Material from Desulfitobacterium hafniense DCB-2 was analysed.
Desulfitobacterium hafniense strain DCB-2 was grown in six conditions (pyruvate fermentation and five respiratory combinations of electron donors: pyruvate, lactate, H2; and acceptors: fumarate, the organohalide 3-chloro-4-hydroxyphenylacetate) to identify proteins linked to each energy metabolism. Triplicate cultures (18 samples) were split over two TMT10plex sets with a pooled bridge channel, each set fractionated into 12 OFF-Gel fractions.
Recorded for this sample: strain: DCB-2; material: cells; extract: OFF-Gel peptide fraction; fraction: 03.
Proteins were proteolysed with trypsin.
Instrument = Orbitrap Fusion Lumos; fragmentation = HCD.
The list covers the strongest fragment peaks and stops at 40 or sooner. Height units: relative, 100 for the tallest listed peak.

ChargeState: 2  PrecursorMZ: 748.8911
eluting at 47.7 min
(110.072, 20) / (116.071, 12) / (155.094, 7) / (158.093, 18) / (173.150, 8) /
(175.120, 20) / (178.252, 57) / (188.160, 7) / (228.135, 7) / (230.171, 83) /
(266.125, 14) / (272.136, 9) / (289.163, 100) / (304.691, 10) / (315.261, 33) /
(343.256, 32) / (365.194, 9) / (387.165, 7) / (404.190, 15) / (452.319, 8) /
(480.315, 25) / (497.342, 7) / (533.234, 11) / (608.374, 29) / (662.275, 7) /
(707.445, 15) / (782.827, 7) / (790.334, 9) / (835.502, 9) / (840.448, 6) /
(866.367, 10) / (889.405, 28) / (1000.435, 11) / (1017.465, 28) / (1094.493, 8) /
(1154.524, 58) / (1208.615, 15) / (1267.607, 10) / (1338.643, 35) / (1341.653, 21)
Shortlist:
- (tmt)-IHQVQEEDGGR	secure, 99%
Chemical formula: C59[13C]4H102N19[15N]O22
Precursor error: +6.3 ppm
Bonds covered: 9 of 10
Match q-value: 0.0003
Protein: Purine nucleoside phosphorylase (Dhaf_4051, B8FT45)
Location: 85-95
Observed mass: 1495.768 Da
Stretches of unproven order: none
Marked peaks:
- y1, 175.120
- y3, 289.163
- y4, 404.190
- y5, 533.234
- y6, 662.275
- y7, 790.334
- y8, 889.405
- y9, 1017.465
- y10, 1154.524
- b1, 343.256
- b2, 480.315
- b3, 608.374
- b4, 707.445
- b5, 835.502
- b8, 1208.615
- y1-NH3, 158.093
- y3-NH3, 272.136
- y4-NH3, 387.165
- y9-NH3, 1000.435
- a1, 315.261
- a2, 452.319
- internal QV, 228.135
- internal HQ, 266.125
- internal HQV, 365.194
- imm. H, 110.072
- cleaved tag, 230.171